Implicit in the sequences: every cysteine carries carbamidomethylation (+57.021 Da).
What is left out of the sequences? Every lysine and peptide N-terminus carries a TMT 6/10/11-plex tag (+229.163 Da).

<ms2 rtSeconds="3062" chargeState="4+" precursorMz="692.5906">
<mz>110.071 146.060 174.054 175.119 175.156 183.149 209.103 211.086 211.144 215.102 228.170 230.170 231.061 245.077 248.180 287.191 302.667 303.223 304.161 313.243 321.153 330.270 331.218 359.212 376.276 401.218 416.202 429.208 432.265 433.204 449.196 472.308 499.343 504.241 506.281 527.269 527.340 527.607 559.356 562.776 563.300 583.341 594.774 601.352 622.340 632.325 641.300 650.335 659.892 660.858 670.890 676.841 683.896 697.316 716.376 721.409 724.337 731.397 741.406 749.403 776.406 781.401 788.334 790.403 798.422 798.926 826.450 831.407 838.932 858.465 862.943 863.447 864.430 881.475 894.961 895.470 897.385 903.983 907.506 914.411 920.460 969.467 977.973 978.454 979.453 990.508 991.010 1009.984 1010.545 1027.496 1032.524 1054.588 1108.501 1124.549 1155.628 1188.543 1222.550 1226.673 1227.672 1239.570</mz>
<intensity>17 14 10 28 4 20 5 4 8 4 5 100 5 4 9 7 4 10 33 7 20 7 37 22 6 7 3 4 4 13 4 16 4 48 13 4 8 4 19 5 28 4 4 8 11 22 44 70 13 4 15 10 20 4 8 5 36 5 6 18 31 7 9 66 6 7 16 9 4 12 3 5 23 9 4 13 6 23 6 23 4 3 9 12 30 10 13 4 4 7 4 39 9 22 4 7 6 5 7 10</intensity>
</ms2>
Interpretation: EFGSVDDENKPIW[Trp->Kynurenin]M[Oxidation]HAEER - 0.90
Mods: oxidation to kynurenine on W13 and oxidation on M14; Formula: C114[13C]8H185N29[15N]2O40S; Share of listed intensity explained: 68%; Bond coverage: 18 of 18; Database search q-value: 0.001; Stretches of unproven order: none
Fragment ions: 110.071 [immonium H], 175.119 [y1], 183.149 [int PI-CO], 209.103 [int HA], 211.144 [int PI], 215.102 [int VD], 230.170 [tag ion], 231.061 [int DD], 245.077 [int DE], 304.161 [y2], 321.153 [y5^2], 331.218 [a1], 359.212 [b1], 401.218 [int PIW[Trp->Kynurenin]], 433.204 [y3], 472.308 [int NK], 504.241 [y4], 506.281 [b2], 562.776 [y9-CH4SO^2], 563.300 [b3], 583.341 [int ENK-H2O], 594.774 [y9^2], 601.352 [int ENK], 622.340 [a4], 632.325 [b4-H2O], 641.300 [y5], 650.335 [b4], 716.376 [int DENK], 721.409 [a5], 724.337 [y6-CH4SO], 731.397 [b5-H2O], 749.403 [b5], 781.401 [b10-H2O^2], 788.334 [y6], 790.403 [b10^2], 838.932 [b11^2], 864.430 [b6], 895.470 [b12^2], 914.411 [y7-CH4SO], 977.973 [y14-CH4SO^2], 979.453 [b7], 990.508 [b13^2], 991.010 [b13^2 M+1], 1009.984 [y14^2], 1027.496 [y8-CH4SO], 1108.501 [b8], 1124.549 [y9-CH4SO], 1188.543 [y9], 1222.550 [b9]

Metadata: Species listed for the study: Homo sapiens and Mus musculus. Experimental condition: method: TMT isobaric labelling, high pH reversed-phase fractionation, nanoLC-MS/MS DDA; fraction: fraction 10. Proteolysis: trypsin. Fragmentation | HCD.